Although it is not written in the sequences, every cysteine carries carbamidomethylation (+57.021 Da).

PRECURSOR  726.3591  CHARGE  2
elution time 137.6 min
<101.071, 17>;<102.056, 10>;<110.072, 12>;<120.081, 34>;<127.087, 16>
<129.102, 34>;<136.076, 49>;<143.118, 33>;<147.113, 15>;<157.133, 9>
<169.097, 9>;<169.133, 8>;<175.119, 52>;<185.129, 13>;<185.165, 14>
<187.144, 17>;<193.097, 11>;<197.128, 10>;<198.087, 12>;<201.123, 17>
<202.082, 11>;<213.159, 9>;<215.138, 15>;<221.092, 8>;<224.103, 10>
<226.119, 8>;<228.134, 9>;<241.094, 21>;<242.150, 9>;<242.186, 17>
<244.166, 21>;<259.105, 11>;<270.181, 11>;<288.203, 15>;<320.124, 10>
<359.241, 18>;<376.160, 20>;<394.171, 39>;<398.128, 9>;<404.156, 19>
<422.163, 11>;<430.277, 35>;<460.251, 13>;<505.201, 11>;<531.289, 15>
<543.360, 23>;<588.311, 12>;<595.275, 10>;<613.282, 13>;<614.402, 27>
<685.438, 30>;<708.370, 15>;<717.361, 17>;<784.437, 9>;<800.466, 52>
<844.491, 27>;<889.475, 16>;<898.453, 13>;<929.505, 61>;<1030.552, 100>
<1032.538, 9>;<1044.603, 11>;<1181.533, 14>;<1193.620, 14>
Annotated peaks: 175.119 [y1+], 288.203 [y2+], 359.241 [y3+], 430.277 [y4+], 543.360 [y5+], 614.402 [y6+], 685.438 [y7+], 800.466 [y8+], 929.505 [y9+], 1030.552 [y10+], 1193.620 [y11+], 202.082 [b3+], 259.105 [b4+], 422.163 [b5+], 588.311 [y11-H2O++], 241.094 [b4-H2O+], 404.156 [b5-H2O+], 505.201 [b6-H2O+], 394.171 [a5+], 717.361 [p-H2O++], 157.133 [internal AI-CO], 185.129 [internal AI], 193.097 [internal GY-CO], 221.092 [internal GY], 102.056 [imm E], 136.076 [imm Y]
Assignment: GGSGYTEDAAIAALR 0.99
Modified residues: none | Calculated mass: 1450.7052 Da | Explained intensity: 55% | Bonds covered: 12 of 14 | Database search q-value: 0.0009 | Observed mass: 1450.704 Da | Order taken from the database: G1-S3

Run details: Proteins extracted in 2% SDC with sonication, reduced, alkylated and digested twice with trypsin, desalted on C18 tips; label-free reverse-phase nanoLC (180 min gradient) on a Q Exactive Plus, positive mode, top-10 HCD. Experimental condition: organism: Synechococcus; treatment: cyanophage infection. Proteolysis: trypsin. Fragmentation method: HCD.